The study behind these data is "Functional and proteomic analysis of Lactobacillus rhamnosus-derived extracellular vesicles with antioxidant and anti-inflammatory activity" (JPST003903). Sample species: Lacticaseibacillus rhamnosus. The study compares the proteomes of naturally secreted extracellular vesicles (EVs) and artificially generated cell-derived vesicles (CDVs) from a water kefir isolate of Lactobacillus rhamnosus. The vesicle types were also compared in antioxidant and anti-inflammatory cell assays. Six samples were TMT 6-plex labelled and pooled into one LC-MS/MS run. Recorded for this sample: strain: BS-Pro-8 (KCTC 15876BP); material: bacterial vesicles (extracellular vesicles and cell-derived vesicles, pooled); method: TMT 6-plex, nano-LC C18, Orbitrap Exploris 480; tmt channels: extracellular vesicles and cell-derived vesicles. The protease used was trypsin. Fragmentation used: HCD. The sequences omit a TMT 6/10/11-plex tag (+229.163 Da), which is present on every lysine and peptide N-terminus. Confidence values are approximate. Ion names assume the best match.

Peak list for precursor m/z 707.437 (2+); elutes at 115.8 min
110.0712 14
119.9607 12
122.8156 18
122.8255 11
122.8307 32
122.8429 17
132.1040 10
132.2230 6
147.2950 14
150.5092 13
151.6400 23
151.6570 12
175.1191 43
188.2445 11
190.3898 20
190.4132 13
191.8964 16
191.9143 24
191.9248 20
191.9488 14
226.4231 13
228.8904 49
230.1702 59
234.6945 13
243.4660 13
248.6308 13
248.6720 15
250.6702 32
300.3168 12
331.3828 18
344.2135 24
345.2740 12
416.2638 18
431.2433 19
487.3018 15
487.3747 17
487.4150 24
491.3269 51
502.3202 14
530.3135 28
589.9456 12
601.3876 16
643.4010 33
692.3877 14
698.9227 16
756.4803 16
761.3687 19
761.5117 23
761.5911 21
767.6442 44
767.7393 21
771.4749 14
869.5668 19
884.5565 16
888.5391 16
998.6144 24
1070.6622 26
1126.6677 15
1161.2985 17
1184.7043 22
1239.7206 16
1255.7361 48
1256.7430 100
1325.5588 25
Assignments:
m/z 175.1191: y1 +R
m/z 416.2638: y3 +QI
m/z 771.4749: y6 +LLE
m/z 884.5565: y7 +I
m/z 1070.6622: y9 +SV
m/z 344.2135: b1 +N
m/z 431.2433: b2 +S
m/z 530.3135: b3 +V
m/z 643.4010: b4 +I
m/z 756.4803: b5 +L
m/z 869.5668: b6 +L
m/z 998.6144: b7 +E
m/z 1126.6677: b8 +Q
m/z 502.3202: a3
m/z 698.9227: p-NH3++
m/z 230.1702: cleaved tag
Peptide call: NSVILLEQIR
ID confidence: 99%
Modified residues: only the fixed ones
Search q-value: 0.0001
Source protein: mRNA interferase (BWR10_12195, A0A0E3CLV9)
Position in protein: 74-83
Species: Lacticaseibacillus rhamnosus
Measured neutral mass: 1412.859 Da
Residues the ladder does not order: none